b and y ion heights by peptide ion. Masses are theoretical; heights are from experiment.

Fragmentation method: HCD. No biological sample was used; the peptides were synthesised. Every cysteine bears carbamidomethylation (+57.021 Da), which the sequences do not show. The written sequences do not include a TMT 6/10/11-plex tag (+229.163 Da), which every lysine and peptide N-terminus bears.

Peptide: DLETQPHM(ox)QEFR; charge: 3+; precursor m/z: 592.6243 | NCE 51
```text
1) [345.197,999] [b1]
2) [587.324,749] [b3]
3) [458.281,639] [b2]
4) [322.187,400] [y2]
5) [175.119,300] [y1]
6) [688.371,150] [b4]
7) [579.289,110] [y4]
8) [816.430,80] [b5]
9) [663.321,70] [b9²⁺]
10) [451.230,40] [y3]
```

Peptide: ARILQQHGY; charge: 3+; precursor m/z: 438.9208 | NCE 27
```text
1) [470.301,999] [b6²⁺]
2) [538.830,579] [b7²⁺]
3) [239.103,300] [y2]
4) [567.341,220] [b8²⁺]
5) [182.081,190] [y1]
6) [939.594,150] [b6]
7) [406.271,110] [b5²⁺]
8) [376.162,80] [y3]
9) [811.535,50] [b5]
10) [229.158,40] [b2²⁺]
11) [632.279,30] [y5]
12) [301.207,20] [b1]
13) [457.308,20] [b2]
14) [504.220,10] [y4]
15) [745.363,10] [y6]
```

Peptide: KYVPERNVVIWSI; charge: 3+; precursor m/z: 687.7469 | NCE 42
```text
1) [772.472,999] [b9²⁺]
2) [722.937,789] [b8²⁺]
3) [673.403,420] [b7²⁺]
4) [425.284,350] [b3²⁺]
5) [219.134,340] [y2]
6) [375.749,310] [b2²⁺]
7) [132.102,300] [y1]
8) [294.218,220] [b1²⁺]
9) [750.491,200] [b2]
10) [829.014,200] [b10²⁺]
11) [849.560,200] [b3]
12) [587.428,190] [b1]
13) [538.331,160] [b5²⁺]
14) [616.382,150] [b6²⁺]
15) [1212.674,100] [y10]
16) [1075.655,50] [b5]
17) [405.213,20] [y3]
18) [1543.936,20] [b9]
```

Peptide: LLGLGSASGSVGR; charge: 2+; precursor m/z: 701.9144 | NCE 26
```text
1) [1060.575,999] [y12]
2) [343.254,889] [b1]
3) [947.490,879] [y11]
4) [456.338,709] [b2]
5) [777.385,519] [y9]
6) [626.444,400] [b4]
7) [175.119,240] [y1]
8) [513.360,220] [b3]
9) [890.469,180] [y10]
10) [1228.710,160] [b12]
11) [1072.620,150] [b10]
12) [841.534,130] [b7]
13) [770.497,120] [b6]
14) [1171.688,120] [b11]
15) [683.465,110] [b5]
16) [720.363,100] [y8]
17) [562.294,70] [y6]
18) [633.331,70] [y7]
19) [928.567,70] [b8]
20) [475.262,60] [y5]
21) [232.140,50] [y2]
22) [331.209,40] [y3]
23) [418.241,40] [y4]
24) [985.588,40] [b9]
```

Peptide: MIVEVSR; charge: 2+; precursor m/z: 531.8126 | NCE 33
```text
1) [702.406,999] [b4]
2) [361.211,629] [b1]
3) [175.119,539] [y1]
4) [474.295,280] [b2]
5) [573.363,280] [b3]
6) [801.474,240] [b5]
7) [589.330,140] [y5]
8) [888.506,130] [b6]
9) [490.262,50] [y4]
10) [262.151,40] [y2]
11) [351.711,30] [y6²⁺]
```

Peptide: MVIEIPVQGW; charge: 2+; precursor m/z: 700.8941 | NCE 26
```text
1) [815.490,999] [b5]
2) [702.406,360] [b4]
3) [1011.611,290] [b7]
4) [586.298,270] [y5]
5) [262.119,120] [y2]
6) [390.177,100] [y3]
7) [205.097,90] [y1]
8) [1139.670,90] [b8]
9) [573.363,40] [b3]
10) [912.543,40] [b6]
11) [460.279,30] [b2]
12) [1196.691,30] [b9]
13) [828.425,20] [y7]
14) [361.211,10] [b1]
15) [941.509,10] [y8]
```

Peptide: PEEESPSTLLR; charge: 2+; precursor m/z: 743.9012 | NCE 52
```text
1) [175.119,999] [y1]
2) [456.266,380] [b2]
3) [585.308,360] [b3]
4) [714.351,280] [b4]
5) [801.383,130] [b5]
6) [288.203,100] [y2]
7) [401.287,50] [y3]
8) [502.335,30] [y4]
9) [985.468,20] [b7]
10) [589.367,10] [y5]
11) [898.436,10] [b6]
12) [902.494,10] [y8]
```

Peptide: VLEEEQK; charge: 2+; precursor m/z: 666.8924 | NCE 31
```text
1) [1004.546,999] [y6]
2) [329.239,929] [b1]
3) [762.419,460] [y4]
4) [633.377,440] [y3]
5) [376.276,390] [y1]
6) [571.365,380] [b3]
7) [504.334,220] [y2]
8) [442.323,210] [b2]
9) [829.450,210] [b5]
10) [891.462,200] [y5]
11) [700.408,180] [b4]
```

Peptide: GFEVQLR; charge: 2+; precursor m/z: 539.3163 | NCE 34
```text
1) [175.119,999] [y1]
2) [563.303,989] [b3]
3) [790.430,699] [b5]
4) [662.371,589] [b4]
5) [515.330,390] [y4]
6) [791.441,320] [y6]
7) [903.514,200] [b6]
8) [434.260,170] [b2]
9) [287.192,130] [b1]
10) [288.203,90] [y2]
11) [644.373,90] [y5]
12) [416.262,50] [y3]
13) [396.224,10] [y6²⁺]
```

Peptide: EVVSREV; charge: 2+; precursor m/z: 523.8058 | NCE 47
```text
1) [458.281,999] [b2]
2) [359.213,809] [b1]
3) [557.350,559] [b3]
4) [688.399,240] [y6]
5) [644.382,220] [b4]
6) [400.745,200] [b5²⁺]
7) [589.330,190] [y5]
8) [490.262,150] [y4]
9) [118.086,110] [y1]
10) [403.230,50] [y3]
```

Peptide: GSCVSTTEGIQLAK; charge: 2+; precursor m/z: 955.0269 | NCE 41
```text
1) [534.254,999] [b3]
2) [376.276,789] [y1]
3) [447.313,579] [y2]
4) [633.323,579] [b4]
5) [1108.514,569] [b9]
6) [720.355,500] [b5]
7) [374.224,340] [b2]
8) [560.397,340] [y3]
9) [821.402,300] [b6]
10) [1051.493,280] [b8]
11) [287.192,260] [b1]
12) [688.456,240] [y4]
13) [922.450,200] [b7]
14) [1221.598,170] [b10]
15) [858.561,160] [y6]
16) [1349.657,120] [b11]
17) [987.604,60] [y7]
18) [801.540,50] [y5]
19) [1088.651,50] [y8]
20) [1276.731,50] [y10]
21) [1189.699,30] [y9]
22) [1462.741,20] [b12]
23) [1375.799,10] [y11]
24) [1533.778,10] [b13]
```